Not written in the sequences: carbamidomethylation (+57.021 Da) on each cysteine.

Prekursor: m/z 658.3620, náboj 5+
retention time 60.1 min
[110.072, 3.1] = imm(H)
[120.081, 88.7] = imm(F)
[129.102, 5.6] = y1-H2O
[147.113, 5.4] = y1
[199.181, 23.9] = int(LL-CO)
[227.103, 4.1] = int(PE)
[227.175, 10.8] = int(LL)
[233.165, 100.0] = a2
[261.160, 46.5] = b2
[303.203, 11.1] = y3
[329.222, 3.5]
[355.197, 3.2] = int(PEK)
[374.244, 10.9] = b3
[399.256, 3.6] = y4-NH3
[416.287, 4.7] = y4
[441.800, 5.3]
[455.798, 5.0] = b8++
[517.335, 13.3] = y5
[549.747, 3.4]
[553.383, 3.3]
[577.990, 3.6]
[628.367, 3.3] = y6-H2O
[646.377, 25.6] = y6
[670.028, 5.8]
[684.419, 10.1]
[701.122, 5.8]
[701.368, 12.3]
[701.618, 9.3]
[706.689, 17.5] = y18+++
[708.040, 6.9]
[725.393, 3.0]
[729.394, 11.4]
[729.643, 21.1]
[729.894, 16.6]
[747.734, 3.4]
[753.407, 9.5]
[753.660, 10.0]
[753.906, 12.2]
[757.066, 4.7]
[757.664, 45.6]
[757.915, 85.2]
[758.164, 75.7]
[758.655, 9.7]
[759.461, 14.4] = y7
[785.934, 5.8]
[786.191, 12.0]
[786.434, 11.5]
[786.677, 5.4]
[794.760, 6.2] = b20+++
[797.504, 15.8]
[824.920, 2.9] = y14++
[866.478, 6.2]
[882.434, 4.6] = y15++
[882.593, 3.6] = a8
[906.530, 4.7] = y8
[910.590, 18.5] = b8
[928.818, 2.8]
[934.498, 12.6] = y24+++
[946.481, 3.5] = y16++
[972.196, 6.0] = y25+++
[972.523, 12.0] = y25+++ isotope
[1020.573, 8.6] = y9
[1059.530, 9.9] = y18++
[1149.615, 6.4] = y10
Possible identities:
  FLLLGLRPFIPEKDSQHFENFLETIGVK, high
PTMs: none
Formula: C156H239N37O41
Monoisotopic mass: 3286.7754 Da
Protein match: Cerebral cavernous malformations 2 protein (CCM2, Q9BSQ5)
Protein's organism: Homo sapiens
Observed mass: 3286.774 Da
Stretches of unproven order: F1-L2, G5-P8, F9-I10, P11-E12, S15-F18, G26-V27

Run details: Organism(s): Homo sapiens. Protein digestion was performed with trypsin. Fragmentation method: HCD.